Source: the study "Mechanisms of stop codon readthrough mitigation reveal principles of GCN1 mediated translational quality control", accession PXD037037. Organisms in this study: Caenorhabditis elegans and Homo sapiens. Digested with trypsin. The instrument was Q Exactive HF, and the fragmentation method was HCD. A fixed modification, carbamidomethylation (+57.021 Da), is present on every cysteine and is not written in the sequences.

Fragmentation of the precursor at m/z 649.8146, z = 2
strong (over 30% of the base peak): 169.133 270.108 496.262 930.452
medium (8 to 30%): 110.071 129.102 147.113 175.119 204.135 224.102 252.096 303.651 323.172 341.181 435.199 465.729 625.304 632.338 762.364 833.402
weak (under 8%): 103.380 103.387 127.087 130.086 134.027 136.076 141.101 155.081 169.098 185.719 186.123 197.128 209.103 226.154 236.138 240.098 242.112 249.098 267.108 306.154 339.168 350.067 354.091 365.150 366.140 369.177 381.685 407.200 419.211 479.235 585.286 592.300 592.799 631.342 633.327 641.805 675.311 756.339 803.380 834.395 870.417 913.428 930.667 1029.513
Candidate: DGPVPAHEPSHR
Assignment confidence: confident
PTMs: none
Elemental formula: C55H83N19O18
Monoisotopic mass: 1297.6163 Da
Error: -1.3 ppm
Intensity explained: 74%
Cleavages seen: 8 of 11
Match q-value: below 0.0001
Protein's organism: Homo sapiens
Measured neutral mass: 1297.615 Da
Order taken from the database: G2-P3, P9-H11
Peak identities: y8 = 930.452; y4 = 496.262; b3 = 270.108; int PV-28 = 169.133; a4 = 341.181; y1 = 175.119; y8^2 = 465.729; y5 = 625.304; y6 = 762.364; imm. H = 110.071; b3-18 = 252.096; y7 = 833.402; int PAHE = 435.199; int GP = 155.081; y6^2 = 381.685; b4 = 369.177; y8-17 = 913.428; int HE = 267.108; int PAH = 306.154; y9 = 1029.513; int AH = 209.103; y11^2+i = 592.799; int PV = 197.128; a3 = 242.112; y11^2 = 592.300; int GP-28 = 127.087; int PA-28 = 141.101; y4-17 = 479.235; int HE-18 = 249.098; int PA = 169.098